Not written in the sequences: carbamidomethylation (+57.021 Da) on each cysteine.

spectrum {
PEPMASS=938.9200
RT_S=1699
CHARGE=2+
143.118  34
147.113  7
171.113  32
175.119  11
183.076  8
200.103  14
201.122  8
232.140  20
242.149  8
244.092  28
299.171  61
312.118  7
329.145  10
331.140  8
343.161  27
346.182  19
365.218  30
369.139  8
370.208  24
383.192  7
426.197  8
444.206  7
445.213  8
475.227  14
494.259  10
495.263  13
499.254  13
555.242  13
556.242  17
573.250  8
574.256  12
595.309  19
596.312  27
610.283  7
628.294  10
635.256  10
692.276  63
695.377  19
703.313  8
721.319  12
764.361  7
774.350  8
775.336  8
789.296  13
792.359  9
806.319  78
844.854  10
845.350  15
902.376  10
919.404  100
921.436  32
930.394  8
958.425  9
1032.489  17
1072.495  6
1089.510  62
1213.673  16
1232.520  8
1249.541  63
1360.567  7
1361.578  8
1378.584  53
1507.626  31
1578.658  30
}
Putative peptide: GLQAEECGILNGCENGR (99%)
PTMs: only the fixed ones; Calculated mass: 1875.8203 Da; Intensity explained: 71%; From protein: Latent-transforming growth factor beta-binding protein 2 (LTBP2, Q14767); Protein positions: 1731-1747; Neutral mass: 1875.825 Da; Order not shown by the fragments: G1-L2
Fragment ions:
143.118 → a_2
171.113 → b_2
175.119 → y_1
200.103 → internal-QA
232.140 → y_2
242.149 → internal-LQ
244.092 → internal-EN
299.171 → b_3
329.145 → internal-QAE
331.140 → internal-CGI
346.182 → y_3
370.208 → b_4
475.227 → y_4
499.254 → b_5
610.283 → b_6-H2O
628.294 → b_6
635.256 → y_5
692.276 → y_6
789.296 → y_7-NH3
806.319 → y_7
844.854 → y_15-H2O++
845.350 → b_8
902.376 → y_8-NH3
919.404 → y_8
930.394 → prec-NH3++
958.425 → b_9
1032.489 → y_9
1089.510 → y_10
1232.520 → y_11-NH3
1249.541 → y_11
1360.567 → y_12-H2O
1361.578 → y_12-H2O isotope
1378.584 → y_12
1507.626 → y_13
1578.658 → y_14

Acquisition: Source organism: Homo sapiens. The sample: material: urine; clinical group: healthy; extract: protein fraction (ultrafiltration retentate, digested); fraction: fraction 3-5; method: LC-MS/MS, Q Exactive. Note that fragmentation was by HCD.